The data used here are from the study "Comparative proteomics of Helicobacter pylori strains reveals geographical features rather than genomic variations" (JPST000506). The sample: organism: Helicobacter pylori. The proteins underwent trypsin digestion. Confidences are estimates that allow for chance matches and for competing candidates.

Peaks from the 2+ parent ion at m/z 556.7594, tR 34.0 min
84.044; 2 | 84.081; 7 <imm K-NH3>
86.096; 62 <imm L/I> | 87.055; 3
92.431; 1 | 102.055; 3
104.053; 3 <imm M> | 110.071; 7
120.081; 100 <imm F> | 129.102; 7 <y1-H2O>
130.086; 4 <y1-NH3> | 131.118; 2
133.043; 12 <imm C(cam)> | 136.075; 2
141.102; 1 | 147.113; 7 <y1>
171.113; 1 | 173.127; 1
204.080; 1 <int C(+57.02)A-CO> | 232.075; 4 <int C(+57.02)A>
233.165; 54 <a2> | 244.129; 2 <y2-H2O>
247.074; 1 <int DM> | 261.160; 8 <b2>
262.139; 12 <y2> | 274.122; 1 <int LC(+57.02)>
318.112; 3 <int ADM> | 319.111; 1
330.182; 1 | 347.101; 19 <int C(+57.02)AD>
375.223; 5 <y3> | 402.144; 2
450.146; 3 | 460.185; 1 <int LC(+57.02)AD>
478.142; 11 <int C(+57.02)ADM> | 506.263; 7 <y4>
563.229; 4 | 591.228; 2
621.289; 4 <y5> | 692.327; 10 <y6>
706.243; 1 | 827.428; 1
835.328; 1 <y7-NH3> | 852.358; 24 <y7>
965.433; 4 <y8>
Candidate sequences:
* FLC(+57.02)ADMIDK (secure)
PTMs: carbamidomethylation on C3; Formula: C48H77N11O15S2; Share of listed intensity explained: 91%; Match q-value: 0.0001; Order not shown by the fragments: none